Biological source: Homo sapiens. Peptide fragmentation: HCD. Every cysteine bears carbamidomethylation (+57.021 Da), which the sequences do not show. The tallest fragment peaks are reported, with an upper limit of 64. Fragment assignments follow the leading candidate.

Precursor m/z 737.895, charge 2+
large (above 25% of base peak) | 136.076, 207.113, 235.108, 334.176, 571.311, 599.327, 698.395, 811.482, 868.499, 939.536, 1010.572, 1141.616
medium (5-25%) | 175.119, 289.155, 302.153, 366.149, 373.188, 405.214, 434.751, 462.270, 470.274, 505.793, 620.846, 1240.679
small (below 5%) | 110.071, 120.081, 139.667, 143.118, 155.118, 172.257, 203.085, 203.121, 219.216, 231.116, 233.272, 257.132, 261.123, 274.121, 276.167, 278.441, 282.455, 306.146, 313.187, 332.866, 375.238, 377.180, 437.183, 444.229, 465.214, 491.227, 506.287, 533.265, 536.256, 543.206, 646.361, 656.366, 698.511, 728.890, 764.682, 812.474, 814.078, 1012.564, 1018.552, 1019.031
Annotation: 175.12 y1+ +R, 276.17 y2+ +T, 375.24 y3+ +V, 462.27 y4+ +S, 599.33 y5+ +H, 698.40 y6+ +V, 811.48 y7+ +L, 868.50 y8+ +G, 434.75 y8++, 939.54 y9+ +A, 470.27 y9++, 1010.57 y10+ +A, 505.79 y10++, 1141.62 y11+ +M, 571.31 y11++, 1240.68 y12+ +V, 620.85 y12++, 656.37 y13++ +A, 235.11 b2+ +YA, 334.18 b3+ +V, 465.21 b4+ +M, 536.26 b5+ +A, 207.11 a2+, 728.89 precursor-H2O++, 203.09 internal MA, 203.12 internal VM-CO, 231.12 internal VM, 274.12 internal MAA, 302.15 internal AVM, 313.19 internal AAGL, 373.19 internal AVMA, 110.07 imm(H), 136.08 imm(Y)
Peptide: YAVMAAGLVHSVTR, 0.99
PTMs: none | Share of listed intensity explained: 89% | Bonds covered: 13 of 13 | Taxon: Homo sapiens